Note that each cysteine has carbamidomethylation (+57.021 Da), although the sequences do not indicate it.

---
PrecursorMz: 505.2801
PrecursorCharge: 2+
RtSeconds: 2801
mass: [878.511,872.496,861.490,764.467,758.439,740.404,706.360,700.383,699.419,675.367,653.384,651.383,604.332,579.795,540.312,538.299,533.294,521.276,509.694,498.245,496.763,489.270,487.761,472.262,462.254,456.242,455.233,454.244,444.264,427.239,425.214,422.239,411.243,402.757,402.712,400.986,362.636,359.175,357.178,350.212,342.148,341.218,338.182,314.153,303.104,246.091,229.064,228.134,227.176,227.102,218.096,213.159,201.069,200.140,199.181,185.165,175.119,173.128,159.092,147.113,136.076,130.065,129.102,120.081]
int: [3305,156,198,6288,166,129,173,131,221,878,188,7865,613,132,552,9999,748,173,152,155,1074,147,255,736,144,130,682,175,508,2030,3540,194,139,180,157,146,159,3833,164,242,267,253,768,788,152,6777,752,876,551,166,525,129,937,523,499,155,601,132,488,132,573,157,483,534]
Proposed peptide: MNLLLSYR (confident, 99%)
PTMs: none
Monoisotopic mass: 1008.5426 Da
Backbone bonds with an ion: 7 of 7
Protein: Mitogen-activated protein kinase kinase kinase 6 (MAP3K6, O95382)
Location: 278-285
Residues whose order the peaks leave open: none
Identified fragments: {"538.299": "y4", "651.383": "y5", "246.091": "b2", "764.467": "y6", "359.175": "b3", "425.214": "y3", "878.511": "y7", "496.763": "prec-NH3²⁺", "228.134": "int NL", "338.182": "y2", "229.064": "b2-NH3", "472.262": "b4", "455.233": "b4-NH3", "175.119": "y1", "136.076": "imm Y", "227.176": "int LL", "218.096": "a2", "200.140": "int NL-CO", "444.264": "a4", "199.181": "int LL-CO", "342.148": "b3-NH3", "341.218": "int NLL", "861.490": "y7-NH3", "454.244": "b4-H2O", "521.276": "y4-NH3"}

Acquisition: The biological material was derived from Homo sapiens. Method used for fragmentation: HCD.